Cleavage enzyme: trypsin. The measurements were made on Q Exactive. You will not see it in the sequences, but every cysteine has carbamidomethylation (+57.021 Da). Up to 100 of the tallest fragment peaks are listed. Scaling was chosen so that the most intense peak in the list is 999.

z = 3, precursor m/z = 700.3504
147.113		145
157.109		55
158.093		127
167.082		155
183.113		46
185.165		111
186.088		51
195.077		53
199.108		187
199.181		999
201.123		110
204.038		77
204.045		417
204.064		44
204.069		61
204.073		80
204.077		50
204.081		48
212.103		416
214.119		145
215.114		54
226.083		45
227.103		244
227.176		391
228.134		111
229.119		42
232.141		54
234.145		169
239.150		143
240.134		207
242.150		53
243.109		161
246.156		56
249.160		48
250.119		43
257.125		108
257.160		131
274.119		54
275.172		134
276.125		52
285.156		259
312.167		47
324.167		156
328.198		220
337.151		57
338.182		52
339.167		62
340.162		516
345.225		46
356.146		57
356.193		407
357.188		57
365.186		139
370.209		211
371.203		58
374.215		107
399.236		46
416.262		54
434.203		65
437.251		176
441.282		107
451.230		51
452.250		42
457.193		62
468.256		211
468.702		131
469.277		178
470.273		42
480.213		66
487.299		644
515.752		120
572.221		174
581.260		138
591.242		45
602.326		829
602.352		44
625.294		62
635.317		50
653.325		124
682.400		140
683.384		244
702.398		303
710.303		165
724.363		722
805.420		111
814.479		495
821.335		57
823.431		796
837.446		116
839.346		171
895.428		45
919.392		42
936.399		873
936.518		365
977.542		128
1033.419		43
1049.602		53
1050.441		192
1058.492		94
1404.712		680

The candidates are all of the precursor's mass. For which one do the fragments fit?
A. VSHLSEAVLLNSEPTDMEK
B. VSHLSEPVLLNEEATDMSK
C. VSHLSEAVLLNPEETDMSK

Option C, VSHLSEAVLLNPEETDMSK. Matching the b and y ions to the spectrum gives 11 for A, 9 for B and 17 for C.

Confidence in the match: 0.99
Assignments: 147.113: y1, 234.145: y2, 324.167: b3, 338.182: int SHL, 356.146: int PEE, 365.186: y3, 437.251: b4, 457.193: int PEET, 468.702: y8(2+), 480.213: y4, 572.221: int PEETD, 581.260: y5, 635.317: b6-H2O, 653.325: b6, 710.303: y6, 724.363: b7, 805.420: b8-H2O, 821.335: y7-H2O, 823.431: b8, 839.346: y7, 936.399: y8, 936.518: b9, 1033.419: y9-NH3, 1049.602: b10, 1050.441: y9